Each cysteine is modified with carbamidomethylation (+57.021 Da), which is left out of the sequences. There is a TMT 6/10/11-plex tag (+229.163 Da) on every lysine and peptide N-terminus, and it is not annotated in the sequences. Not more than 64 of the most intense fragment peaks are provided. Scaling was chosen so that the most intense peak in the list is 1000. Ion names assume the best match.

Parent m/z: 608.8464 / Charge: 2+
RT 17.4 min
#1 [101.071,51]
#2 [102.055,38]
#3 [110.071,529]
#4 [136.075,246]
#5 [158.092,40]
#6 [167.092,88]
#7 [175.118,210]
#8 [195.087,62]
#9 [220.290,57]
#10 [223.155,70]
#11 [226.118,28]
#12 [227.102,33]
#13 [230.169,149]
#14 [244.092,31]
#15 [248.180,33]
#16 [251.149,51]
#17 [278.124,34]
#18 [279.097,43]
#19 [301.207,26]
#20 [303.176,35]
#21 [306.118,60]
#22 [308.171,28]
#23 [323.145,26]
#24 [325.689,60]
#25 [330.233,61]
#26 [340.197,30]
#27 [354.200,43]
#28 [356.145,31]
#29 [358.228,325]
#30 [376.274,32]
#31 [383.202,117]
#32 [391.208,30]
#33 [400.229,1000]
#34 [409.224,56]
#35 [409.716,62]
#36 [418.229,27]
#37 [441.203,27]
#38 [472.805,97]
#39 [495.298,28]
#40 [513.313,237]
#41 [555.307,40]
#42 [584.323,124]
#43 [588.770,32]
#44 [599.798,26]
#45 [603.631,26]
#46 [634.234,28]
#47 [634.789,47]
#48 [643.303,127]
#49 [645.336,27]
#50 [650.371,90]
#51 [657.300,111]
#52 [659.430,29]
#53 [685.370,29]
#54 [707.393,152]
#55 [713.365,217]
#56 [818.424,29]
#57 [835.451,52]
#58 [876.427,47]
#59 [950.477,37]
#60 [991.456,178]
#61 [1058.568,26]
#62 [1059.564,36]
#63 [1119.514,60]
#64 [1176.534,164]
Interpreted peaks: 175.118 is y1, 301.207 is b1, 645.336 is b4, 158.092 is y1-NH3, 101.071 is imm(Q), 102.055 is imm(E), 230.169 is tag ion
Best hit: ASEQINGIR (prob. 90%)
Calculated monoisotopic mass: 1215.6774 Da | Explained intensity: 9% | Cleavages seen: 3 of 8 | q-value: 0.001 | Measured neutral mass: 1215.678 Da
Looks chimeric with: QPEEYDQGHIPGAR (3+, m/z 609.31): 303.176 is y3, 400.229 is y4, 513.313 is y5, 584.323 is b3, 650.371 is y6, 707.393 is y7, 713.365 is b4, 835.451 is y8, 876.427 is b5, 950.477 is y9, 991.456 is b6, 1119.514 is b7, 1176.534 is b8

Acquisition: Biological source: Oceanidesulfovibrio marinus. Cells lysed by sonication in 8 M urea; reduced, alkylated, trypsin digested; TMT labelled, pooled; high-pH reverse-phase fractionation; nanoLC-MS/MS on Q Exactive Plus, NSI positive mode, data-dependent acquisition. Sample details: run type: fraction series; strain: CS1; material: cells. Proteins were proteolysed with trypsin. Setup: Q Exactive Plus, HCD.